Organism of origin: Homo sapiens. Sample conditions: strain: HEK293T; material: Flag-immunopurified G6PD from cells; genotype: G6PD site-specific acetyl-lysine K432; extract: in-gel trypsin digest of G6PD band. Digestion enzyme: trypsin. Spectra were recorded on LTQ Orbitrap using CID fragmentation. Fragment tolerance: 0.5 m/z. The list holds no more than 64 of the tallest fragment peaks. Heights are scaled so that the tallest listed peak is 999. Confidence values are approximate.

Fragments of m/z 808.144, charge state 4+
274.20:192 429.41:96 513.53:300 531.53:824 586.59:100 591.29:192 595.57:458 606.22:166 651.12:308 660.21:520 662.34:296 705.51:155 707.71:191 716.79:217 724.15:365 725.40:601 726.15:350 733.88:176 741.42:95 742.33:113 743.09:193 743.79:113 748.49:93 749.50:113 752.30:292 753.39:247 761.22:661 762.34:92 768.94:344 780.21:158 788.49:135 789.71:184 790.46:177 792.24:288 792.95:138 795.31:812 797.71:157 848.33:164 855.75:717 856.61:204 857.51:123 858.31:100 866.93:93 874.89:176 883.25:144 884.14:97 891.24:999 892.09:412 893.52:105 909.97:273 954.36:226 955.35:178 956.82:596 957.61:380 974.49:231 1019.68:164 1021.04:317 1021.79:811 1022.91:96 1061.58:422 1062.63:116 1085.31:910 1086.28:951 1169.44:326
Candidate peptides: {"DVMQNHLLQMLC(+71.04)LVAMEKPASTNSDDVR": "85%"}
Modified residues: propionamide on C12; Explained intensity: 39%; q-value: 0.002; Protein match: Glucose-6-phosphate 1-dehydrogenase (G6PD, P11413); Taxon: Homo sapiens; Observed mass: 3228.547 Da; Residues the ladder does not order: D1-H6, L7-L11, L13-V14, P19-A20, S21-T22, S24-D26, V27-R28
Matched peaks: 274.20 is y2 | 591.29 is y5 | 595.57 is y11^2 | 662.34 is b11^2 | 705.51 is y6 | 725.40 is b6 | 749.50 is b12^2 | 761.22 is y14^2 | 855.75 is b14^2 | 866.93 is y16^2 | 891.24 is b15^2 | 893.52 is y8 | 954.36 is y17^2 | 956.82 is b16^2 | 1021.04 is b17^2 | 1061.58 is y10 | 1062.63 is y10+i | 1085.31 is b18^2 | 1169.44 is b20^2